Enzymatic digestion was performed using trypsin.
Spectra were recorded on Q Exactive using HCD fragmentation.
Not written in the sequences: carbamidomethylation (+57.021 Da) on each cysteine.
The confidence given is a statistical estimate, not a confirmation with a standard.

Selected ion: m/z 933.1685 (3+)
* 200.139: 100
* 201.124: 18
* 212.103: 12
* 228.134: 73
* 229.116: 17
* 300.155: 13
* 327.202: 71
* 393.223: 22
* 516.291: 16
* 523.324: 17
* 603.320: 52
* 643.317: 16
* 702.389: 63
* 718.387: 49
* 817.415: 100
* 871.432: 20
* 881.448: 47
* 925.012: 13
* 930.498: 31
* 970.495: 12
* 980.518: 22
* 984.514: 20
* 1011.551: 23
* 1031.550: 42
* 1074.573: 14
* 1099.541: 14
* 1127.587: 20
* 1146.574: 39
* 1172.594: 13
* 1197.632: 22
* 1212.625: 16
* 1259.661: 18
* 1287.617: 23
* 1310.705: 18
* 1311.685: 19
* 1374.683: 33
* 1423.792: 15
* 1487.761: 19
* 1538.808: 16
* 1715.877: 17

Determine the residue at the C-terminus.
R (arginine).

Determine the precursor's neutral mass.
Result 2796.484 Da; calc: (m/z − 1.00728) × 3.

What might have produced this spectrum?
NLVLTGFSHIDLIDLDTIDVSNLNR
Assignment confidence: 90%

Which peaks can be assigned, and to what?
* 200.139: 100 a2
* 201.124: 18 internal-ID-CO
* 212.103: 12 none
* 228.134: 73 b2
* 229.116: 17 internal-ID
* 300.155: 13 none
* 327.202: 71 b3
* 393.223: 22 none
* 516.291: 16 y4
* 523.324: 17 b5-H2O
* 603.320: 52 y5
* 643.317: 16 none
* 702.389: 63 y6
* 718.387: 49 none
* 817.415: 100 y7
* 871.432: 20 none
* 881.448: 47 none
* 925.012: 13 none
* 930.498: 31 y8
* 970.495: 12 none
* 980.518: 22 none
* 984.514: 20 none
* 1011.551: 23 none
* 1031.550: 42 y9
* 1074.573: 14 none
* 1099.541: 14 none
* 1127.587: 20 none
* 1146.574: 39 y10
* 1172.594: 13 none
* 1197.632: 22 b11
* 1212.625: 16 none
* 1259.661: 18 y11
* 1287.617: 23 none
* 1310.705: 18 b12
* 1311.685: 19 none
* 1374.683: 33 y12
* 1423.792: 15 b13
* 1487.761: 19 y13
* 1538.808: 16 b14
* 1715.877: 17 y15

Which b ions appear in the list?
b2, b3, b11, b12, b13 and b14.

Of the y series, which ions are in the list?
y4, y5, y6, y7, y8, y9, y10, y11, y12, y13 and y15.

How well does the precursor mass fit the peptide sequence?
The calculated m/z is 933.1625, so the error is +6.4 ppm.

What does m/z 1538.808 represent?
m/z 1538.808 is identified as b14, representing the first 14 residues (NLVLTGFSHIDLID), charge 1+.